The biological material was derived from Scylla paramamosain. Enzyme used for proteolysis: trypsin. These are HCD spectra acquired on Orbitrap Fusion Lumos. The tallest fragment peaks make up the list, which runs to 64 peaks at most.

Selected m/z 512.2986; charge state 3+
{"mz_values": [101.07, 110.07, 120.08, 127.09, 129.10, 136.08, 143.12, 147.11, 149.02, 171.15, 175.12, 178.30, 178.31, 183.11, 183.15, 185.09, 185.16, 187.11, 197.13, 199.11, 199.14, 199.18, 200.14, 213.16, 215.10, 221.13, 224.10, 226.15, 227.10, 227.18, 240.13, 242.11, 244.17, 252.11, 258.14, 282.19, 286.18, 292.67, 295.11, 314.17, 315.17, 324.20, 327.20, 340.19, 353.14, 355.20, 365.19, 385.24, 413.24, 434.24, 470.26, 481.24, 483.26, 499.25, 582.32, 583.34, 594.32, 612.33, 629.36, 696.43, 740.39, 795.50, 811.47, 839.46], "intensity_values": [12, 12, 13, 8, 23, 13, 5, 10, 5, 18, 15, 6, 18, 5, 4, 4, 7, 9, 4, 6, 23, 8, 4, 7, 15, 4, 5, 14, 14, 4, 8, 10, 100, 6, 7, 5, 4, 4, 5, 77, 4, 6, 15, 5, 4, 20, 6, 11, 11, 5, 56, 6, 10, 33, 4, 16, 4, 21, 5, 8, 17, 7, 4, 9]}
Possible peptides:
* KEPSGIQVIIPEPK, 99%
Modified residues: none; Elemental formula: C70H119N17O21; Monoisotopic mass: 1533.8766 Da; Mass error: -1.7 ppm; Bonds covered: 11 of 13; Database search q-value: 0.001; From protein: Cuticle protein (O3P69_010665, A0AAW0TI33); Location: 109-122; Precursor neutral mass: 1533.874 Da
Interpreted peaks: Imm-Q (101.07), y1-H2O (129.10), y1 (147.11), PS internal (185.09), VI-CO internal (185.16), y3²⁺ (187.11), EP-CO internal (199.11), II-CO internal (199.18), VI internal (213.16), PSG-H2O internal (224.10), y2-H2O (226.15), EP internal (227.10), II internal (227.18), b2-H2O (240.13), PSG internal (242.11), y2 (244.17), b2 (258.14), a3 (327.20), IPE internal (340.19), b3 (355.20), y4 (470.26), b5-H2O (481.24), PSGIQ internal (483.26), b5 (499.25), PSGIQV internal (582.32), y5 (583.34), b6-H2O (594.32), b6 (612.33), y6 (696.43), b7 (740.39), y7 (795.50), a8 (811.47), b8 (839.46)